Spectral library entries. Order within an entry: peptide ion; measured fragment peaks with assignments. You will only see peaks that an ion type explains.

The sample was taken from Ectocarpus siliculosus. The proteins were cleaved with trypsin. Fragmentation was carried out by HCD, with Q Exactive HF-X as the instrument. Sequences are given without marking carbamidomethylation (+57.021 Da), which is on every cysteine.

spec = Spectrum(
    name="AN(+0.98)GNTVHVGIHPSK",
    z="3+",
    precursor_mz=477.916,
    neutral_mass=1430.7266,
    peaks=[
    (110.072, 22, "immonium H"),
    (129.103, 37, "y1-H2O+"),
    (130.087, 100, "y1-NH3+"),
    (147.113, 36, "y1+"),
    (157.097, 44, "y3-H2O++"),
    (159.077, 14, "a2+"),
    (187.072, 13, "b2+"),
    (234.145, 14, "y2+"),
    (331.198, 32, "y3+"),
    (551.282, 53, "b11++"),
    (623.338, 14, "y12++"),
    (638.370, 12, "y6+"),
    (680.852, 24, "y13++"),
    (874.489, 15, "y8+")
]
)
Est. probability: 99%

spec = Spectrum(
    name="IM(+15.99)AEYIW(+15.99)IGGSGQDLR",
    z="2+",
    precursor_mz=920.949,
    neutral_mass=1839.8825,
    peaks=[
    (136.076, 15, "immonium Y"),
    (175.119, 16, "y1+"),
    (197.128, 8, "b2-CH4SO+"),
    (219.079, 13, "internal M(+15.99)A"),
    (261.126, 50, "b2+"),
    (288.203, 52, "y2+"),
    (332.164, 26, "b3+"),
    (348.121, 17, "internal M(+15.99)AE"),
    (364.150, 9, "internal AEY"),
    (433.213, 7, "a4+"),
    (461.206, 27, "b4+"),
    (511.185, 17, "internal M(+15.99)AEY"),
    (560.271, 8, "b5-CH4SO+"),
    (588.315, 8, "y5+"),
    (596.275, 12, "a5+"),
    (624.269, 22, "b5+"),
    (673.359, 5, "b6-CH4SO+"),
    (675.343, 8, "y6+"),
    (732.363, 17, "y7+"),
    (737.353, 8, "b6+"),
    (789.384, 100, "y8+"),
    (902.467, 46, "y9+"),
    (939.427, 7, "b7+"),
    (1104.542, 73, "y10+"),
    (1217.626, 39, "y11+"),
    (1380.690, 29, "y12+"),
    (1509.734, 9, "y13+"),
    (1580.771, 25, "y14+")
]
)
Est. probability: 90%

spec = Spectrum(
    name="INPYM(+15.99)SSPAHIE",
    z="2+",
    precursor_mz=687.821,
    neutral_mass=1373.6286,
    peaks=[
    (110.072, 100, "immonium H"),
    (136.076, 25, "immonium Y"),
    (200.139, 10, "a2+"),
    (211.107, 14, "b2-NH3+"),
    (228.134, 36, "b2+"),
    (233.128, 34, "internal PY-CO"),
    (251.150, 15, "internal HI"),
    (261.124, 18, "internal PY"),
    (398.204, 15, "y3+"),
    (408.160, 17, "internal PYM(+15.99)"),
    (525.733, 10, "y9++"),
    (542.257, 13, "y10-CH4SO++"),
    (566.294, 27, "y5+"),
    (574.258, 80, "y10++"),
    (740.356, 24, "y7+"),
    (887.388, 36, "y8+"),
    (1050.455, 10, "y9+"),
    (1083.508, 17, "y10-CH4SO+"),
    (1147.508, 22, "y10+")
]
)
Est. probability: 99%

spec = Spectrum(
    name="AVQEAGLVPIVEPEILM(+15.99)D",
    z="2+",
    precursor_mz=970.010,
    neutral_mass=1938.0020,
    peaks=[
    (171.113, 11, "b2+"),
    (217.082, 14, "y2-CH4SO+"),
    (227.102, 24, "internal EP"),
    (258.108, 21, "internal QE"),
    (261.127, 15, "internal LM(+15.99)"),
    (281.080, 47, "y2+"),
    (299.171, 16, "b3+"),
    (329.145, 17, "internal QEA"),
    (340.187, 29, "internal PEI"),
    (371.191, 11, "internal EAGL"),
    (394.163, 40, "y3+"),
    (428.213, 21, "b4+"),
    (439.254, 35, "internal PIVE"),
    (453.271, 19, "internal PEIL"),
    (482.222, 14, "b5-NH3+"),
    (499.249, 21, "b5+"),
    (556.271, 29, "b6+"),
    (600.306, 13, "internal PEILM(+15.99)"),
    (641.363, 20, "a7+"),
    (651.344, 11, "b7-H2O+"),
    (652.332, 20, "b7-NH3+"),
    (665.348, 25, "internal PIVEPE"),
    (669.354, 87, "b7+"),
    (733.342, 100, "y6+"),
    (768.424, 41, "b8+"),
    (862.382, 15, "y7+"),
    (1107.592, 14, "y10-CH4SO+"),
    (1171.591, 45, "y10+")
]
)
Est. probability: 99%